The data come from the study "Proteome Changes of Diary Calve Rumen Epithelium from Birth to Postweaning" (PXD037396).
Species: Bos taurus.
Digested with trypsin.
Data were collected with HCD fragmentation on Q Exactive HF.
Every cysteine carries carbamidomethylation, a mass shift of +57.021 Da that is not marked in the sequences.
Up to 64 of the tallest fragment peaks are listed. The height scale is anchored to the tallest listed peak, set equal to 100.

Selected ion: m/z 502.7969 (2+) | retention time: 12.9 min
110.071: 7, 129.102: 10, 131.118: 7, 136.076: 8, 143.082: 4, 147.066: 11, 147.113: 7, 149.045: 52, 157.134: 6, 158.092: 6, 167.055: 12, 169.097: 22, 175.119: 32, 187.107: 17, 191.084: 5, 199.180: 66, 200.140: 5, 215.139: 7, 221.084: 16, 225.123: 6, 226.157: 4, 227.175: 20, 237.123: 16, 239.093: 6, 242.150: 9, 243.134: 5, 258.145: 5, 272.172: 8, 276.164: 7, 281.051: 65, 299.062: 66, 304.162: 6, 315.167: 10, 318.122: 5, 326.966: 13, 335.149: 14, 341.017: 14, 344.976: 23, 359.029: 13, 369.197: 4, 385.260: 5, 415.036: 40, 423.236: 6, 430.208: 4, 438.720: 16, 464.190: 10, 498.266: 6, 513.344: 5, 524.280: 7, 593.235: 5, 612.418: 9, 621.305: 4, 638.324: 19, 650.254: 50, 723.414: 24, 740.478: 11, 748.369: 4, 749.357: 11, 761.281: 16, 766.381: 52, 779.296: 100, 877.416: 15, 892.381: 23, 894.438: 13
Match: TYQVKPIR
Certainty: 0.90
Mods: none
Molecular formula: C46H77N13O12
Error: -2.2 ppm
Intensity explained: 8%
Backbone bonds with an ion: 3 of 7
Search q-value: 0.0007
Neutral mass: 1003.579 Da
Stretches of unproven order: T1-Y2, V4-I7
Marked peaks: {"imm. Y": 136.08, "y1-NH3": 158.09, "y1": 175.12, "a2": 237.12, "y5": 612.42, "y6": 740.48}
Looks chimeric with: LLEGEECR (2+), giving b2 227.18, y2 335.15, y3 464.19, y4 593.24, y5 650.25, y6 779.30, y7 892.38